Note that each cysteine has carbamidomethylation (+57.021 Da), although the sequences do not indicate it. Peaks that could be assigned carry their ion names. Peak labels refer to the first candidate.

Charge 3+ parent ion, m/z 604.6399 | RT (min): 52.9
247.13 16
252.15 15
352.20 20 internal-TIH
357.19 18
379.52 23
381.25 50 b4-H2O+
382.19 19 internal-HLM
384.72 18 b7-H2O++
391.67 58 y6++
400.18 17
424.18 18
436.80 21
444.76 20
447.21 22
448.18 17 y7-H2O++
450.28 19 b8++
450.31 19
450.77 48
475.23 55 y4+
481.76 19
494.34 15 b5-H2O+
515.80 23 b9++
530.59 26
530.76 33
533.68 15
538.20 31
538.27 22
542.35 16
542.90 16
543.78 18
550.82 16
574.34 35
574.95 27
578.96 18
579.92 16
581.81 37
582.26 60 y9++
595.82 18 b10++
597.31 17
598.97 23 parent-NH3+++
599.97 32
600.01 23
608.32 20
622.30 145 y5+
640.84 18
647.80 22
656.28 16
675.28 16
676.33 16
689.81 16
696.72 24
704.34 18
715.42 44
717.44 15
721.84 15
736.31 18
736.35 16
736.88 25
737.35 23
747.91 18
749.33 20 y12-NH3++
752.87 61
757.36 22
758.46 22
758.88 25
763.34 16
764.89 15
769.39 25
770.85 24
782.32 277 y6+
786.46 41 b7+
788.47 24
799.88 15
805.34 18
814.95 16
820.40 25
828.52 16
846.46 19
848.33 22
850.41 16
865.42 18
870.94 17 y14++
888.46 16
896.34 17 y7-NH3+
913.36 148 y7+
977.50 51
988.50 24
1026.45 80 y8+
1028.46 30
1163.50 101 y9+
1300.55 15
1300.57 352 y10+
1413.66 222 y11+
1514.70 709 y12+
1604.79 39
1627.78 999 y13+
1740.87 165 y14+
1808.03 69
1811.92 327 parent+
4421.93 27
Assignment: ALITIHHLMCFGNER - 99%
Mods: only the fixed ones
Theoretical neutral mass: 1810.8971 Da
Share of listed intensity explained: 71%
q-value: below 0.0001
Observed mass: 1810.898 Da
Order not fixed by the main ion series: G12-R15

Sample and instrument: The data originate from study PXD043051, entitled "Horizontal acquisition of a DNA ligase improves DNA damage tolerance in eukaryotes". The specimen is from Adineta vaga. Sample conditions: material: whole animal soluble protein extract. Peptides were produced with trypsin as the protease. Which instrument? timsTOF Pro.